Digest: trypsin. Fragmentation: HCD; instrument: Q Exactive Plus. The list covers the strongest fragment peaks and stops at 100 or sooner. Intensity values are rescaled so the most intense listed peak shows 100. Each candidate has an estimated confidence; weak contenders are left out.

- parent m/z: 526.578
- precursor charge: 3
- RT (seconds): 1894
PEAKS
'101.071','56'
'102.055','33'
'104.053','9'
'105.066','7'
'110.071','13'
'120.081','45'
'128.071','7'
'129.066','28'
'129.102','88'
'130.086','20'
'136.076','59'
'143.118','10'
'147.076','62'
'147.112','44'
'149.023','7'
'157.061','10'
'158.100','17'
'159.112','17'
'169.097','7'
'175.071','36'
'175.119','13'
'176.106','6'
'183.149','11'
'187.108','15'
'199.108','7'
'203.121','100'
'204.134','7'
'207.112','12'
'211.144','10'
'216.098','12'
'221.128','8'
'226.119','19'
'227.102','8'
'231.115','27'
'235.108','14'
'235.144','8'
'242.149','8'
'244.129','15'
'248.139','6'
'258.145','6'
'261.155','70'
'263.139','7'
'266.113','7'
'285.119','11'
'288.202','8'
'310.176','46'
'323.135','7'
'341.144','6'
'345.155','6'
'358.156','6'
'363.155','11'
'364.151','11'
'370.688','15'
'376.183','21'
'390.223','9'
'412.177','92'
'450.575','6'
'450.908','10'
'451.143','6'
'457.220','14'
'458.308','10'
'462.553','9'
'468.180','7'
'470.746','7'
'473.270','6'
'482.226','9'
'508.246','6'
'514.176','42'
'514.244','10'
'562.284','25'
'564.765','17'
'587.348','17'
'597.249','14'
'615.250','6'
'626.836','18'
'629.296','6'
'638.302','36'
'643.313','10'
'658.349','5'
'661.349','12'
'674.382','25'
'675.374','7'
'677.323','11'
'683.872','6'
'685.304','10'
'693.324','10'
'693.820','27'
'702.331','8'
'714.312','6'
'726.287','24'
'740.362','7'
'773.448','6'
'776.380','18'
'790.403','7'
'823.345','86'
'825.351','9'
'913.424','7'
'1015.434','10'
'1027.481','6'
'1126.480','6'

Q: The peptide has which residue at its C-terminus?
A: Lysine (K)

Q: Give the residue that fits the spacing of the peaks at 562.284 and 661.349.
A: The peaks are 99.065 apart, matching valine (V) with residue mass 99.068.

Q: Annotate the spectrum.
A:
y1 147.112
y2 261.155
y3 376.183
y5 562.284
y6 661.349
y7 776.380
y8 2+ 457.220
y9 1027.481
y9 2+ 514.244
y10 2+ 564.765
y11 2+ 638.302
y12 2+ 702.331
b2 175.071
y1-H2O 129.102
y1-NH3 130.086
y2-NH3 244.129
y11-H2O 2+ 629.296
y12-H2O 2+ 693.324
y12-NH3 2+ 693.820
b2-H2O 157.061
b3-H2O 285.119
a2 147.076
int(TNHD) 468.180
imm(Q) 101.071
imm(H) 110.071
imm(F) 120.081

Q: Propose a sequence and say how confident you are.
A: SSQFTNHDVSVDNK
Est. probability: 0.99